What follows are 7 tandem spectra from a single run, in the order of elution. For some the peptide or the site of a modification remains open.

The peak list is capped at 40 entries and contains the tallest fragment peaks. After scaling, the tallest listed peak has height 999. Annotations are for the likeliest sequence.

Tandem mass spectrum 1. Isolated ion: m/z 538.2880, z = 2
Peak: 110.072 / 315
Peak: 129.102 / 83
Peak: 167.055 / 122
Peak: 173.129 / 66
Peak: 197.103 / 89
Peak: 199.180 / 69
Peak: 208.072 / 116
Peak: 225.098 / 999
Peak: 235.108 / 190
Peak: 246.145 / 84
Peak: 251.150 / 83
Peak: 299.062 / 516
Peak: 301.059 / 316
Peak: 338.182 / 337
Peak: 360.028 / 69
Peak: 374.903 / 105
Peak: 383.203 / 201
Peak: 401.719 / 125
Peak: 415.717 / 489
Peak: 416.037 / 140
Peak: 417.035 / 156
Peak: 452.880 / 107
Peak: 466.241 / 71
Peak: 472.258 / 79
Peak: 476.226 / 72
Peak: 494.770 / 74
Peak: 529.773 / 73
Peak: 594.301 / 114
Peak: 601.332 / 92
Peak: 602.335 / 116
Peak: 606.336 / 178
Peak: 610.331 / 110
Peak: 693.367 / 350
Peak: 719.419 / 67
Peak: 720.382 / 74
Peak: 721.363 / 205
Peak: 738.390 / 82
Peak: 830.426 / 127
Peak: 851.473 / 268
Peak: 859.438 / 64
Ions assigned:
- y2, 246.145
- y3, 383.203
- y6, 610.331
- y7, 738.390
- y8, 851.473
- y9(2+), 494.770
- b2, 225.098
- b3, 338.182
- b4, 466.241
- b6, 594.301
- b7, 693.367
- b8, 830.426
- b8(2+), 415.717
- b9(2+), 472.258
- y7-NH3, 721.363
- a2, 197.103
- precursor-NH3(2+), 529.773
- internal HI, 251.150
- immonium H, 110.072
Candidates:
#1 SHIQGAVHIN 0.99
PTMs: none
Backbone bonds with an ion: 8 of 9
Source protein: Dual specificity protein phosphatase 10 (DUSP10, Q9Y6W6)
Taxon: Homo sapiens
Residues whose order the peaks leave open: G5-A6

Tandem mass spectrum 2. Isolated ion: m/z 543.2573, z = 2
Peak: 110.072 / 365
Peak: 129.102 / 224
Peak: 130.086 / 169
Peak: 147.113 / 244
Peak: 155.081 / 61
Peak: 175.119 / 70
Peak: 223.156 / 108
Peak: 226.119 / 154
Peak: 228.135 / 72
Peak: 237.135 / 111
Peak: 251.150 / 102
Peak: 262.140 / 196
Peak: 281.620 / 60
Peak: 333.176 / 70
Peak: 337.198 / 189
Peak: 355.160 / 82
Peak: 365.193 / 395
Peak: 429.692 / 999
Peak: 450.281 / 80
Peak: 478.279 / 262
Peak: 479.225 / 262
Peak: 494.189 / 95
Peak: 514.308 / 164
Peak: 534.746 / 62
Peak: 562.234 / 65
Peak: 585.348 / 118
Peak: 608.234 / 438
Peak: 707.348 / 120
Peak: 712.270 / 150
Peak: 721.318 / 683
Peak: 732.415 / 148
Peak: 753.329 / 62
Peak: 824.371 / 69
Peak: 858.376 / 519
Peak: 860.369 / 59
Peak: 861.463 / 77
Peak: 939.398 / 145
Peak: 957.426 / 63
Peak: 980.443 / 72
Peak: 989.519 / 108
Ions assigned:
- y1, 147.113
- y2, 262.140
- y3, 333.176
- y5, 608.234
- y6, 721.318
- y7, 858.376
- y7(2+), 429.692
- y8(2+), 479.225
- b3, 228.135
- b4, 365.193
- b5, 478.279
- b7, 753.329
- b8, 824.371
- b9, 939.398
- y1-H2O, 129.102
- y1-NH3, 130.086
- a4, 337.198
- a5, 450.281
- precursor-NH3(2+), 534.746
- internal HI-CO, 223.156
- internal VH, 237.135
- internal HI, 251.150
- immonium H, 110.072
Candidates:
#1 GAVHIN(deam)C(cam)ADK 0.99
PTMs: deamidation on N6 and carbamidomethylation on C7
Backbone bonds with an ion: 7 of 9
Source protein: Dual specificity protein phosphatase 10 (DUSP10, Q9Y6W6)
Taxon: Homo sapiens
Residues whose order the peaks leave open: G1-A2, N6-C7

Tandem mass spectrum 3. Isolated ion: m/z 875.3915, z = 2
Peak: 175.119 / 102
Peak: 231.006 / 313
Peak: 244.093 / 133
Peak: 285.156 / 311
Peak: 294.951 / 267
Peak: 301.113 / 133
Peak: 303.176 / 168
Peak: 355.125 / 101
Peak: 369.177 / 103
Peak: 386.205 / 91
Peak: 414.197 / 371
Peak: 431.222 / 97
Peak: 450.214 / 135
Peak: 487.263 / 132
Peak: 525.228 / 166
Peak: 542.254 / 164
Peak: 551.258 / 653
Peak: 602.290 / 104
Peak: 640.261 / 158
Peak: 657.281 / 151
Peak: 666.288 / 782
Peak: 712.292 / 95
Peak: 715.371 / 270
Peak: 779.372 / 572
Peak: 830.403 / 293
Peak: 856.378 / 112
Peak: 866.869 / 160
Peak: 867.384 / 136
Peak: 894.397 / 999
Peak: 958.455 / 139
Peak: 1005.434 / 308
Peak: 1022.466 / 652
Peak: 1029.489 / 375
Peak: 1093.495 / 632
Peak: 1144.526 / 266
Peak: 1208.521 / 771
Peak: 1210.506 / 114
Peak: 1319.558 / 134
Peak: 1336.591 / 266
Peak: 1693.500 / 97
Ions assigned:
- y1, 175.119
- y2, 303.176
- y3, 450.214
- y4, 551.258
- y5, 666.288
- y6, 779.372
- y7, 894.397
- y8, 1022.466
- y9, 1093.495
- y10, 1208.521
- y11, 1336.591
- b3, 285.156
- b4, 414.197
- b5, 542.254
- b6, 657.281
- b8, 856.378
- y4-CH4SO, 487.263
- y5-CH4SO, 602.290
- y6-CH4SO, 715.371
- y7-CH4SO, 830.403
- y8-CH4SO, 958.455
- y8-NH3, 1005.434
- y9-CH4SO, 1029.489
- y10-CH4SO, 1144.526
- y11-NH3, 1319.558
- b5-NH3, 525.228
- b6-NH3, 640.261
- a4, 386.205
- precursor-NH3(2+), 866.869
- internal NE, 244.093
- internal GNE, 301.113
Candidates:
#1 LGNEQDAQDLDTM(ox)QR 0.99
PTMs: oxidation on M13
Backbone bonds with an ion: 12 of 14
Source protein: Dual specificity protein phosphatase 10 (DUSP10, Q9Y6W6)
Taxon: Homo sapiens
Residues whose order the peaks leave open: L1-N3

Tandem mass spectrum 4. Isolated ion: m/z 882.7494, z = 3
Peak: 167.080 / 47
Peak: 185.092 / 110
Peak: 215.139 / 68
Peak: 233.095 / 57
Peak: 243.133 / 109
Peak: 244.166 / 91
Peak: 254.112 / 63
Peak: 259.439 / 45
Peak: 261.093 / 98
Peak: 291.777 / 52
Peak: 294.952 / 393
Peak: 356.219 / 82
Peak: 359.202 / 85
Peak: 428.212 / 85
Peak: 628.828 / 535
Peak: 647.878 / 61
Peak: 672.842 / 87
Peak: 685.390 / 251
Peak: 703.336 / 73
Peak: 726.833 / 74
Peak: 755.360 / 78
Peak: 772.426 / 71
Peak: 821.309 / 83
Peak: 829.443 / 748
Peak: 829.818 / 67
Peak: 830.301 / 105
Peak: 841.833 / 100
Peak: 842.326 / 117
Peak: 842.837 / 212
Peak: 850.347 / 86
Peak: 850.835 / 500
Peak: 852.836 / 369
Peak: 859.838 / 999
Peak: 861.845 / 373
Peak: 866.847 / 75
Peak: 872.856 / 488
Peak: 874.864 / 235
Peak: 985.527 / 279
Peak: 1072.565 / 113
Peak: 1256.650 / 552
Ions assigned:
- y2, 244.166
- y7, 685.390
- y8, 772.426
- y9, 829.443
- y11, 985.527
- y12, 1072.565
- y14, 1256.650
- y14(2+), 628.828
- b2, 261.093
- a2, 233.095
- internal PSSGV, 428.212
Candidates:
#1 Q(deam)MVNNNENTGSLSPSSGVGSPVSGTPK 0.25
#2 QMVNNNEN(deam)TGSLSPSSGVGSPVSGTPK 0.15
#3 QMVNNN(deam)ENTGSLSPSSGVGSPVSGTPK 0.15
#4 QMVNN(deam)NENTGSLSPSSGVGSPVSGTPK 0.15

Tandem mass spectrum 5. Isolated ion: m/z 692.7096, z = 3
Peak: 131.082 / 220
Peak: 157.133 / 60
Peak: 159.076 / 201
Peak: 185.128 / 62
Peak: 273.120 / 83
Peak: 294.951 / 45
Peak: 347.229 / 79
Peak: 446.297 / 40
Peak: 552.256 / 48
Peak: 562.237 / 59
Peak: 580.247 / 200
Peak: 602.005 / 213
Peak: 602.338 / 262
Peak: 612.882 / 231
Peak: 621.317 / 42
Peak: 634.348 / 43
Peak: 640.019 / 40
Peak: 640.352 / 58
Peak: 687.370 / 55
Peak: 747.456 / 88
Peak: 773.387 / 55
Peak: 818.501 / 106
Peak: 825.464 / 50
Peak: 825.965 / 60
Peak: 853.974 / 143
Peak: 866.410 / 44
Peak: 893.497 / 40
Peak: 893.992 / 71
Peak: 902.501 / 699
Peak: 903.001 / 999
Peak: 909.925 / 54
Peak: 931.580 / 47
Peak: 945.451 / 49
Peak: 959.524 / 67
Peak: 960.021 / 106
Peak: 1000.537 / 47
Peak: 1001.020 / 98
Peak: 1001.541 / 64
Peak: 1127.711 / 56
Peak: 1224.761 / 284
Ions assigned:
- y3, 347.229
- y4, 446.297
- y7, 747.456
- y8, 818.501
- y9, 931.580
- y11, 1127.711
- y12, 1224.761
- y12(2+), 612.882
- y16(2+), 825.464
- y17(2+), 853.974
- y18(2+), 902.501
- y18(3+), 602.005
- y19(2+), 959.524
- y19(3+), 640.019
- b2, 159.076
- b3, 273.120
- y18-H2O(2+), 893.497
- y18-NH3(2+), 893.992
- a2, 131.082
- internal IA-CO, 157.133
- internal IA, 185.128
- internal PGSNSH, 580.247
- y18(3+) 13C, 602.338
- y19(3+) 13C, 640.352
- y16(2+) 13C, 825.965
- y18(2+) 13C, 903.001
- y19(2+) 13C, 960.021
Candidates:
#1 SANPGSNSHPPVIATTVVSLK 0.99
PTMs: none
Backbone bonds with an ion: 11 of 20
Source protein: Dual specificity protein phosphatase 10 (DUSP10, Q9Y6W6)
Taxon: Homo sapiens
Residues whose order the peaks leave open: S1-A2, S6-H9, P11-V12, T15-V17, S19-K21

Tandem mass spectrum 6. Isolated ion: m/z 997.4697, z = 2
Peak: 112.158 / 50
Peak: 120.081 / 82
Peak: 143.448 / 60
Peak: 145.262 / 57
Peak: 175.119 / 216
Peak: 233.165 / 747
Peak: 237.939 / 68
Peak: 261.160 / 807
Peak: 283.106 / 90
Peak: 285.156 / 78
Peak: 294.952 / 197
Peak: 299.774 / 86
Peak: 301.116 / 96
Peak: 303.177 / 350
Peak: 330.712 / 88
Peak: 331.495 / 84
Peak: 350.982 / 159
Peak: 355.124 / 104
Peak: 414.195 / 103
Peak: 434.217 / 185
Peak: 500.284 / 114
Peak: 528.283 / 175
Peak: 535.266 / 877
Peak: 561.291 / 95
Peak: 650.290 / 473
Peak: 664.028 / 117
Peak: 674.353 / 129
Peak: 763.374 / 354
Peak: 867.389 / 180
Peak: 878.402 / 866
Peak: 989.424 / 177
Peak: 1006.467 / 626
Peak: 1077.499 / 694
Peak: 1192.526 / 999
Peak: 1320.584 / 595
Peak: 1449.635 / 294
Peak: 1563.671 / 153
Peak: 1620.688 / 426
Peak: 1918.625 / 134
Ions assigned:
- y1, 175.119
- y2, 303.177
- y3, 434.217
- y4, 535.266
- y5, 650.290
- y6, 763.374
- y7, 878.402
- y8, 1006.467
- y9, 1077.499
- y10, 1192.526
- y11, 1320.584
- y12, 1449.635
- y13, 1563.671
- y14, 1620.688
- y15(2+), 867.389
- b2, 261.160
- b6, 674.353
- b5-NH3, 528.283
- a2, 233.165
- internal GNE-H2O, 283.106
- internal LGN, 285.156
- internal GNE, 301.116
- internal LGNE, 414.195
- immonium F, 120.081
Candidates:
#1 LFLGNEQDAQDLDTMQR 0.99
PTMs: none
Backbone bonds with an ion: 15 of 16
Source protein: Dual specificity protein phosphatase 10 (DUSP10, Q9Y6W6)
Taxon: Homo sapiens
Residues whose order the peaks leave open: L1-F2

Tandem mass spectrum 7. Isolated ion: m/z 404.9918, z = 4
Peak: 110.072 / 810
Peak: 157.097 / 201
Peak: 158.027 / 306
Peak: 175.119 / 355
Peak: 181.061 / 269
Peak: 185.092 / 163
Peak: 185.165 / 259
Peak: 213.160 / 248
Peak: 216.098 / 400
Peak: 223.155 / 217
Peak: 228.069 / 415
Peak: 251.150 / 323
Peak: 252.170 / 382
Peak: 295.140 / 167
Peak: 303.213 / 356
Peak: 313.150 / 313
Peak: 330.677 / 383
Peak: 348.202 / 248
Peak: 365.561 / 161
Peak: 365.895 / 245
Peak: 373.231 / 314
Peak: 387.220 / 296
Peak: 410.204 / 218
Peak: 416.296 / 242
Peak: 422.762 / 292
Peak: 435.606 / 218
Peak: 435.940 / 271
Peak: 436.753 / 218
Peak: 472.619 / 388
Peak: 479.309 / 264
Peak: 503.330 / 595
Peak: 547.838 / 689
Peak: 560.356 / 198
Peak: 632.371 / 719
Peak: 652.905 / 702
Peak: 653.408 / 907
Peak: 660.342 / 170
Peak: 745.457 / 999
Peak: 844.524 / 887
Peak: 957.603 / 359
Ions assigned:
- y1, 175.119
- y2, 303.213
- y3, 416.296
- y4, 503.330
- y4(2+), 252.170
- y5, 632.371
- y6, 745.457
- y6(2+), 373.231
- y7, 844.524
- y7(2+), 422.762
- y8, 957.603
- y8(2+), 479.309
- y9(2+), 547.838
- y9(3+), 365.561
- y11(2+), 652.905
- y11(3+), 435.606
- b2, 185.092
- b3, 313.150
- b4, 410.204
- b6, 660.342
- b6(2+), 330.677
- b7(2+), 387.220
- b8(2+), 436.753
- b3-H2O, 295.140
- a2, 157.097
- internal IV-CO, 185.165
- internal IV, 213.160
- internal SQ, 216.098
- internal LH-CO, 223.155
- internal LH, 251.150
- internal PLH, 348.202
- internal PLHIV, 560.356
- immonium H, 110.072
- y11(3+) 13C, 435.940
- y11(2+) 13C, 653.408
Candidates:
#1 PSQPLHIVLESLKR 0.99
PTMs: none
Backbone bonds with an ion: 12 of 13
Source protein: Dual specificity protein phosphatase 10 (DUSP10, Q9Y6W6)
Taxon: Homo sapiens
Residues whose order the peaks leave open: P1-S2

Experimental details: Sample from Homo sapiens. Fragmentation = HCD.